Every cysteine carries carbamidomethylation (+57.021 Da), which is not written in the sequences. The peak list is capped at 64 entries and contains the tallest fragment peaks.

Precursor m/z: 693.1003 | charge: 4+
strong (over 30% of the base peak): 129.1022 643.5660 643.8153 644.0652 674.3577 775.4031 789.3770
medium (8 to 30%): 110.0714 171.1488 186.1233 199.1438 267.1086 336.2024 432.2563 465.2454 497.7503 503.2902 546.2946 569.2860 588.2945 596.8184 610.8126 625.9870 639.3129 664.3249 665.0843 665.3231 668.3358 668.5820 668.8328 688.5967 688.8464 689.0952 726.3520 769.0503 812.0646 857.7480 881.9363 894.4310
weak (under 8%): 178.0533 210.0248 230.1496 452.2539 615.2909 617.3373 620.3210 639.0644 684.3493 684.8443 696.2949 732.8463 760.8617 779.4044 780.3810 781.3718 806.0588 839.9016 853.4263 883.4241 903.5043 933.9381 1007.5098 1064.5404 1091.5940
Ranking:
1. VVHEKADDLGKGGNEESTKTGNAGSRL, 99%
PTMs: none; Calculated mass: 2768.3689 Da; Error: +1.1 ppm; Share of listed intensity explained: 83%; Source protein: Superoxide dismutase [Cu-Zn] (SOD1, P00441); Protein positions: 119-145; Protein's organism: Homo sapiens; Precursor neutral mass: 2768.372 Da
Fragment annotation: 110.0714 = Imm-H | 171.1488 = a2 | 186.1233 = int(GK) | 199.1438 = b2 | 230.1496 = int(TK) | 267.1086 = int(HE) | 336.2024 = b3 | 432.2563 = y4 | 452.2539 = y9++ | 465.2454 = b4 | 503.2902 = y5 | 546.2946 = y11++ | 569.2860 = y17+++ | 588.2945 = y18+++ | 596.8184 = b11++ | 610.8126 = y12++ | 617.3373 = y6 | 625.9870 = y19+++ | 643.5660 = y25++++ | 643.8153 = y25++++ isotope | 644.0652 = y25++++ 2nd isotope | 664.3249 = y20+++ | 668.3358 = y26++++ | 668.5820 = y26++++ isotope | 668.8328 = y26++++ 2nd isotope | 674.3577 = y7 | 688.5967 = precursor-H2O++++ | 688.8464 = precursor-NH3++++ | 689.0952 = precursor-NH3++++ isotope | 726.3520 = y22+++ | 760.8617 = y15++ | 769.0503 = y23+++ | 775.4031 = y8 | 779.4044 = b7 | 780.3810 = y16-H2O++ | 789.3770 = y16++ | 812.0646 = y24+++ | 839.9016 = b16++ | 853.4263 = y17++ | 857.7480 = y25+++ | 881.9363 = y18++ | 883.4241 = b17++ | 894.4310 = b8 | 903.5043 = y9 | 933.9381 = b18++ | 1007.5098 = b9 | 1064.5404 = b10

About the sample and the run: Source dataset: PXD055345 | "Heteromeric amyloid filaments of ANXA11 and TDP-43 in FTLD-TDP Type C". This sample is of Homo sapiens origin. The sample: material: prefrontal cortex, sarkosyl-insoluble filament extract; clinical group: FTLD-TDP type C; extract: sarkosyl-insoluble, chymotrypsin digest; fraction: 1. Digested with chymotrypsin. Fragmentation: HCD; instrument: Q Exactive Plus.